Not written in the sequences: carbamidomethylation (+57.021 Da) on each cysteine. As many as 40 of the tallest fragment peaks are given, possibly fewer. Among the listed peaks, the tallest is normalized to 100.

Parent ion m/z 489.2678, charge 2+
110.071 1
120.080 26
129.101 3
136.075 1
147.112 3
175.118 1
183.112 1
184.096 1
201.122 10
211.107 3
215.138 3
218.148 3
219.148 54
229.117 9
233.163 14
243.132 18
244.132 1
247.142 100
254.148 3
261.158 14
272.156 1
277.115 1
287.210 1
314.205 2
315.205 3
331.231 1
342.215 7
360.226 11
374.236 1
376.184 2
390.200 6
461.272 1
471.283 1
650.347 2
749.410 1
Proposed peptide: DLVFELNK (0.99)
Calculated monoisotopic mass: 976.5229 Da
Precursor error: -1.9 ppm
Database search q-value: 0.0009
Measured neutral mass: 976.521 Da
Stretches of unproven order: D1-L2, F4-E5
Assignments:
147.112 y(1)
261.158 y(2)
374.236 y(3)
650.347 y(5)
749.410 y(6)
229.117 b(2)
129.101 y(1)-H2O
244.132 y(2)-NH3
211.107 b(2)-H2O
201.122 a(2)
360.226 LVF internal
376.184 VFE internal
390.200 FEL internal
120.080 Imm-F

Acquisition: Cleaved with trypsin. Run on Orbitrap Exploris 480, fragmented with HCD.